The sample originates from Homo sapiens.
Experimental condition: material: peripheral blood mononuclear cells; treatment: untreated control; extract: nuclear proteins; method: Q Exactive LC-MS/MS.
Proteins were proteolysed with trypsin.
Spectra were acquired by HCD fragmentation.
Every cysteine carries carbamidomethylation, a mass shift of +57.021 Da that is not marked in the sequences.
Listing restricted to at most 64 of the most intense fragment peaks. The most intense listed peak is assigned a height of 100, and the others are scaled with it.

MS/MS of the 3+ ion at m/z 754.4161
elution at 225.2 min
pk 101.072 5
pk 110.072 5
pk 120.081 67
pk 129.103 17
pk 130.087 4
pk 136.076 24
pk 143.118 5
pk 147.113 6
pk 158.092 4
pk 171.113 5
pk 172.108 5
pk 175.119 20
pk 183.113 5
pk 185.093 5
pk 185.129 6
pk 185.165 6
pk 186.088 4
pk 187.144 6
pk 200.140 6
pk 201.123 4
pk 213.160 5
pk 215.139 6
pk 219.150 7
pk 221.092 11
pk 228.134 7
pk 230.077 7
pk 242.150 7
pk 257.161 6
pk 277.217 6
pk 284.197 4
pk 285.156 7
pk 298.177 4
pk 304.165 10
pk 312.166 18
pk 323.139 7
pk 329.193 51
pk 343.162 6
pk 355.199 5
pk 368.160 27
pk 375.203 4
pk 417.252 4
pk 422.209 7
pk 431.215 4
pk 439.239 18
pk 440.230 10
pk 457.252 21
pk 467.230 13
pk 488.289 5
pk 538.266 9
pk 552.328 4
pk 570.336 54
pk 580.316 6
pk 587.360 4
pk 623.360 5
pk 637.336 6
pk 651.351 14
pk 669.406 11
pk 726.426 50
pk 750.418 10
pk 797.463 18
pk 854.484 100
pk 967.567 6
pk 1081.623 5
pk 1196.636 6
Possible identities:
#1 YGFVIAVTTIDNIGAGVIQPGR (99%)
PTMs: none
Monoisotopic mass: 2260.2216 Da
Precursor error: +2.2 ppm
Intensity explained: 85%
Backbone bonds with an ion: 16 of 21
Protein: DNA-directed RNA polymerase II subunit RPB7 (POLR2G, P62487)
Residues: 42-63
Species: Homo sapiens
Measured neutral mass: 2260.226 Da
Order taken from the database: Y1-G2, T8-I10, D11-N12, P20-G21
Assignments:
m/z 854.484: y9
m/z 120.081: F immonium
m/z 570.336: y5
m/z 329.193: y3
m/z 726.426: y7
m/z 368.160: b3
m/z 136.076: Y immonium
m/z 457.252: y4
m/z 175.119: y1
m/z 797.463: y8
m/z 312.166: y3-NH3
m/z 439.239: y4-H2O
m/z 651.351: b6
m/z 467.230: b4
m/z 669.406: y6
m/z 221.092: b2
m/z 304.165: int(GFV)
m/z 440.230: y4-NH3
m/z 750.418: b7
m/z 242.150: int(IQ)
m/z 228.134: int(NI)
m/z 230.077: int(DN)
m/z 285.156: int(NIG)
m/z 1196.636: y12
m/z 580.316: b5
m/z 187.144: int(TI-CO)
m/z 343.162: int(IDN)
m/z 185.129: int(IA)
m/z 185.165: int(VI-CO)
m/z 215.139: int(TI)
m/z 200.140: int(NI-CO)
m/z 967.567: y10
m/z 623.360: a6
m/z 171.113: int(AV)
m/z 101.072: Q immonium
m/z 143.118: int(AV-CO)
m/z 213.160: int(VI)
m/z 183.113: int(VT-H2O)
m/z 201.123: int(VT)
m/z 417.252: int(GFVI)
m/z 284.197: int(VIA)
m/z 186.088: int(GAG)
m/z 431.215: int(TTID)
m/z 158.092: y1-NH3